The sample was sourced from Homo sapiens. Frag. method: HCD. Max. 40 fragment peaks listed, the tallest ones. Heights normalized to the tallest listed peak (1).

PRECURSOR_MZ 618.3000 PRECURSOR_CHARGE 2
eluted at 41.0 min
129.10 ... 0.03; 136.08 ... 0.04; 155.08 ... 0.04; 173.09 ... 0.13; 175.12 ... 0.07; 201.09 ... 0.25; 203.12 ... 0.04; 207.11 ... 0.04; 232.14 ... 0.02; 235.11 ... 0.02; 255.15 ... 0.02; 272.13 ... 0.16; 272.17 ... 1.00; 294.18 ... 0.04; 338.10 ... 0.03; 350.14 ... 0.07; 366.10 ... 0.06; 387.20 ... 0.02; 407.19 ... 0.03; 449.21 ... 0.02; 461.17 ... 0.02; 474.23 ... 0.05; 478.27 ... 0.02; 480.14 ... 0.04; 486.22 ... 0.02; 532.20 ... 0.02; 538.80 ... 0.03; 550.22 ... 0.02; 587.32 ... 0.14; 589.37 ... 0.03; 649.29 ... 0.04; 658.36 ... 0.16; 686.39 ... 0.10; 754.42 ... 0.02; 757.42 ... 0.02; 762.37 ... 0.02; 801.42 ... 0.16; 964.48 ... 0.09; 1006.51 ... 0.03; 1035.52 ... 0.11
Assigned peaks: Imm-Y 136.08, a2 173.09, y1 175.12, b2 201.09, internal AY-CO 207.11, internal AY 235.11, y2-NH3 255.15, b3 272.13, y2 272.17, internal AYD 350.14, y3 387.20, internal AYDV 449.21, y4 474.23, b5-H2O 532.20, b5 550.22, y5 587.32, b6 649.29, y6 686.39, b7 762.37, y7 801.42, y8 964.48, y9 1035.52
Assignment: AEAYDVLSDPR (near certain, 99%)
Modifications: none
Precursor mass error: +2.0 ppm
Protein match: DnaJ homolog subfamily B member 1 (DNAJB1, P25685)
Protein positions: 49-59
Species: Homo sapiens
Order taken from the database: A1-E2